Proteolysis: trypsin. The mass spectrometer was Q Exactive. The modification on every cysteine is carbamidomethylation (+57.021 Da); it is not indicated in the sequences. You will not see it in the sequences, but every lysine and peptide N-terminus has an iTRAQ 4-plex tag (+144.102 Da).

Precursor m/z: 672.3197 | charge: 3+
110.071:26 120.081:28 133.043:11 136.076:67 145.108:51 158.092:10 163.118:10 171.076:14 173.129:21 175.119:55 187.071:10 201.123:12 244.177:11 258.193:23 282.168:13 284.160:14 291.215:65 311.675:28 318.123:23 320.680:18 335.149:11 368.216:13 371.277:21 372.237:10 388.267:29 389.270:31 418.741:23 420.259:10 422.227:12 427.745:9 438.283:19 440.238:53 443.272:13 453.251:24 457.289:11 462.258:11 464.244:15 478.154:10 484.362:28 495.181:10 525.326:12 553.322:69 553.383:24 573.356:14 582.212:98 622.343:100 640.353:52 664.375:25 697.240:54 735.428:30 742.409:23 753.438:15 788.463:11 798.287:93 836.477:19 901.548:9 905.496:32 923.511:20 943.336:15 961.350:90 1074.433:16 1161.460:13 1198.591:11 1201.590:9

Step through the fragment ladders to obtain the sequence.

Precursor m/z 672.3197, charge 3+, neutral mass 2013.937 Da.

The y ions, taken from the C-terminus, build up from water plus a proton (19.018):
y1 175.119: +156.101 = R
y2 335.149: +160.030 = C(+57.02)
y3 495.181: +160.032 = C(+57.02)
y4 582.212: +87.031 = S
y5 697.240: +115.028 = D
y6 798.287: +101.047 = T
y7 961.350: +163.063 = Y
y8 1074.433: +113.083 = L/I
y9 1161.460: +87.027 = S
What remains between the final y ion and the whole peptide (MH+)? 853.48 = a gap of unknown composition

With a proton (1.007) as the starting point, the b ladder from the N-terminus reads:
b1 282.168: +281.161 = H with the terminal +144.10
b3 440.238: +158.070 = a mass that would fit A + S, or G + T
b4 553.322: +113.084 = L/I
b5 640.353: +87.031 = S
b6 753.438: +113.085 = L/I

From b 753.438, y 1161.460 and the neutral mass: 101.05 = T

Together the steps give H[158.070]LSLTSLYTDSCCR, with each open stretch written as its mass. Any L could be I.

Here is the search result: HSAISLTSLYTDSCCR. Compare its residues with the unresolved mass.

158.070 = SA (calculated 158.069)
Total: 2013.937 Da calculated, 2013.937 Da from the precursor.

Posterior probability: 99%
Matched peaks: 622.343 [b(5)-H2O+] | 582.212 [y(4)+] | 798.287 [y(6)+] | 961.350 [y(7)+] | 553.322 [b(4)+] | 136.076 [immonium Y] | 175.119 [y(1)+] | 697.240 [y(5)+] | 440.238 [b(3)+] | 640.353 [b(5)+] | 145.108 [whole tag] | 735.428 [b(6)-H2O+] | 311.675 [b(5)-H2O++] | 110.071 [immonium H] | 418.741 [b(7)-H2O++] | 318.123 [y(2)-NH3+] | 173.129 [int. IS-CO] | 923.511 [b(8)-H2O+] | 836.477 [b(7)-H2O+] | 320.680 [b(5)++] | 1074.433 [y(8)+] | 753.438 [b(6)+] | 943.336 [y(7)-H2O+] | 368.216 [b(6)-H2O++] | 282.168 [b(1)+] | 1161.460 [y(9)+] | 201.123 [int. IS] | 525.326 [a(4)+] | 422.227 [b(3)-H2O+] | 462.258 [b(8)-H2O++] | 133.043 [immonium C(cam)] | 335.149 [y(2)+] | 495.181 [y(3)+] | 478.154 [y(3)-NH3+] | 158.092 [y(1)-NH3+] | 427.745 [b(7)++]